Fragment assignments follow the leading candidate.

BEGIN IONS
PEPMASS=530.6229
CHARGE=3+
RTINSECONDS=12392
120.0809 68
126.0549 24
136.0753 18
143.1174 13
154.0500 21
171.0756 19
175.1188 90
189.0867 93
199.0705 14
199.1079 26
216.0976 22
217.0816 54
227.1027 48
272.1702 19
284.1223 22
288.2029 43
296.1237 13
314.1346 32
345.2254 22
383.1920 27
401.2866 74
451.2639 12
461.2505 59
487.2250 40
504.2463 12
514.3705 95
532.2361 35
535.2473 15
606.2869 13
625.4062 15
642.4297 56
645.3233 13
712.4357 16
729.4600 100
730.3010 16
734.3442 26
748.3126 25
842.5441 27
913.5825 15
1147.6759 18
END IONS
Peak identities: y6 729.4600, y4 514.3705, a2 189.0867, y1 175.1188, y3 401.2866, immonium F 120.0809, y5 642.4297, b2 217.0816, internal-EP 227.1027, y2 288.2029, internal-PESFA 532.2361, b3 314.1346, y7 842.5441, internal-EP-CO 199.1079, b7 748.3126, internal-SQ 216.0976, y10 1147.6759, b7-H2O 730.3010, y6-NH3 712.4357, y8 913.5825, y5-NH3 625.4062, b2-H2O 199.0705, internal-PESFAL 645.3233, b3-H2O 296.1237
Match: SEPESFALSQLILR
Confidence: firm
Modified residues: none; Elemental formula: C71H116N18O23; Explained intensity: 74%; Backbone bonds with an ion: 11 of 13

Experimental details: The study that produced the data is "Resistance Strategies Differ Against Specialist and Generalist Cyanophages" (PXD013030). Conditions of this sample: organism: Synechococcus; treatment: cyanophage infection. Digestion of the proteins employed trypsin. These are HCD spectra acquired on Q Exactive.